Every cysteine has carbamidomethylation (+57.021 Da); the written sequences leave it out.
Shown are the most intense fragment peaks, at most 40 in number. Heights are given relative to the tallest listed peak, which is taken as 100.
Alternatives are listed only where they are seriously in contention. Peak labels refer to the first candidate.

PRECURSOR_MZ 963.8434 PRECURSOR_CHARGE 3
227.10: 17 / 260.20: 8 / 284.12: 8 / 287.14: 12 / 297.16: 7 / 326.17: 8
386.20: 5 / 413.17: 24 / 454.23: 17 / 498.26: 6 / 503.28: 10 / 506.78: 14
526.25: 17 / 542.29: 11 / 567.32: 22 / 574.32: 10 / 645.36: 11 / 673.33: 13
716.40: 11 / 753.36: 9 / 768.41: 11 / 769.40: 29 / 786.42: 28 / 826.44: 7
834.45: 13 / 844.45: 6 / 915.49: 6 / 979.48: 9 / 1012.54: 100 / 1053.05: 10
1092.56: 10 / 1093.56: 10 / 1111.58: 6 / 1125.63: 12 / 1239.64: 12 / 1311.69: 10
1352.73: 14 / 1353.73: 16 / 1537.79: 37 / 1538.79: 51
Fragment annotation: 1012.54 -> y11; 1538.79 -> y16 M+1; 1537.79 -> y16; 769.40 -> y16 2+; 786.42 -> b8; 413.17 -> internal-PEGE; 567.32 -> internal-PEVQL; 227.10 -> internal-PE; 454.23 -> internal-PEVQ; 526.25 -> internal-PEGEL; 1353.73 -> b13 M+1; 1352.73 -> b13; 506.78 -> y11 2+; 673.33 -> b7; 1239.64 -> b12; 287.14 -> b3; 1125.63 -> y12; 542.29 -> b6; 716.40 -> y8; 645.36 -> y7; 768.41 -> b8-H2O; 1311.69 -> y14; 503.28 -> y5; 574.32 -> y6; 284.12 -> internal-PEG; 260.20 -> y2; 326.17 -> internal-PEV; 297.16 -> internal-PAQ; 826.44 -> y9-H2O; 498.26 -> y11-NH3 2+; 844.45 -> y9; 1111.58 -> b11; 915.49 -> y10; 386.20 -> b4
Sequences that fit:
#1 TGQVGVMLPEVQLPEGELPAQAAAGADLK (confident, 99%)
Molecular formula: C126H209N33O42S
Calculated monoisotopic mass: 2888.4954 Da
Precursor error: +4.5 ppm
Cleavages seen: 18 of 28
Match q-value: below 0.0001
Source protein: Protein AHNAK2 isoform X2 (Ahnak2, A0A9J7FZR3)
Species: Cricetulus griseus

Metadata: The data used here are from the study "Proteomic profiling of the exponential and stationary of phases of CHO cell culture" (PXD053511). The origin of the sample is Cricetulus griseus. Sample conditions: strain: CHO-K1GS (non-antibody producing); material: cell pellet; medium: CD FortiCHO with 4 mM L-glutamine; treatment: cycloheximide before harvest; dose: 100 µg/ml for 5 min; time: 96 h (exponential phase). Proteolytic enzyme: trypsin. Acquired on Orbitrap Eclipse with HCD.